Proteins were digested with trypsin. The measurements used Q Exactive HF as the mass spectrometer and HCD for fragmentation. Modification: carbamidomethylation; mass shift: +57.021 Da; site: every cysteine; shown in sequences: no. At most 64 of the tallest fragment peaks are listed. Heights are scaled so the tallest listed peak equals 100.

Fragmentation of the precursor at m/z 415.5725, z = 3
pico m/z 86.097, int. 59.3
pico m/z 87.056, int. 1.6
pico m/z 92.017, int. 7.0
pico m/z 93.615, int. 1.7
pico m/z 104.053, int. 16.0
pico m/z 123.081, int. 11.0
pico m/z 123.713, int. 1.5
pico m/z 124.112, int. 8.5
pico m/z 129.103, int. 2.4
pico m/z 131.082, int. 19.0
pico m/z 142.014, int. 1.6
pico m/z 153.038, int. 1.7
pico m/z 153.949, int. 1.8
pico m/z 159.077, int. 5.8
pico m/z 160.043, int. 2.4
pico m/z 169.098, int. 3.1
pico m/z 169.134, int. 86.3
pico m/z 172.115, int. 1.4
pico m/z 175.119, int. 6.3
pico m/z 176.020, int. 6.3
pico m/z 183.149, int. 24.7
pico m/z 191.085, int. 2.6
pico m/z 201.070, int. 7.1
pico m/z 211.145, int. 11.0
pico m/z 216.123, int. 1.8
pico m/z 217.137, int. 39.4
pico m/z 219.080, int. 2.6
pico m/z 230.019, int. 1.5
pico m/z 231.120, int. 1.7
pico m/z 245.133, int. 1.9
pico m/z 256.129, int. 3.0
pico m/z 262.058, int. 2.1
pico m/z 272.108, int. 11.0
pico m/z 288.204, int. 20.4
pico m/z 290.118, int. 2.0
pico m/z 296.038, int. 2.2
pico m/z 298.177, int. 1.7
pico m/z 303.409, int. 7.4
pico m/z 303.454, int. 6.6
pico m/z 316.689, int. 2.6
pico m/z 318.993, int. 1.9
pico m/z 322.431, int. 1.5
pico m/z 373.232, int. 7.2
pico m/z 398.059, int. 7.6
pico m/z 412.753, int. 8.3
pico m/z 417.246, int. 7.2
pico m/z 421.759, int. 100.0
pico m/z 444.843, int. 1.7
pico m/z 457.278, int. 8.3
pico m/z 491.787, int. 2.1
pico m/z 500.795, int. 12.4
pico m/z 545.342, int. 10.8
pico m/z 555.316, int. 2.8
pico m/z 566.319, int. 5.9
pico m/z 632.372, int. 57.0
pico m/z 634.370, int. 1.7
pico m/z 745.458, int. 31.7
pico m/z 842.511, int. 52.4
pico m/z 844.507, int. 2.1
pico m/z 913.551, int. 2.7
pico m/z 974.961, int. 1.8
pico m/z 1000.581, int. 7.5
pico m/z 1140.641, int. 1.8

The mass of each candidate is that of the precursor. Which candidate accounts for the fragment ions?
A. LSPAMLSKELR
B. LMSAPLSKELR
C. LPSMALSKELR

LMSAPLSKELR, option B. A count of matched b and y ions gives 10 for A, 16 for B and 11 for C.

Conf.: 99%
Interpreted peaks: 86.097 -> L/I immonium; 104.053 -> M immonium; 131.082 -> int SA-CO; 159.077 -> int SA; 169.098 -> int AP; 175.119 -> y1; 183.149 -> int PL-CO; 191.085 -> int MS-CO; 201.070 -> int MS-H2O; 211.145 -> int PL; 217.137 -> a2; 219.080 -> int MS; 245.133 -> b2; 256.129 -> int SAP; 272.108 -> int MSA-H2O; 288.204 -> y2; 290.118 -> int MSA; 298.177 -> int PLS; 316.689 -> y5++; 373.232 -> y6++; 412.753 -> y7-H2O++; 417.246 -> y3; 421.759 -> y7++; 457.278 -> y8++; 491.787 -> y9-H2O++; 500.795 -> y9++; 545.342 -> y4; 555.316 -> int PLSKE; 566.319 -> y10++; 632.372 -> y5; 745.458 -> y6; 842.511 -> y7; 913.551 -> y8; 1000.581 -> y9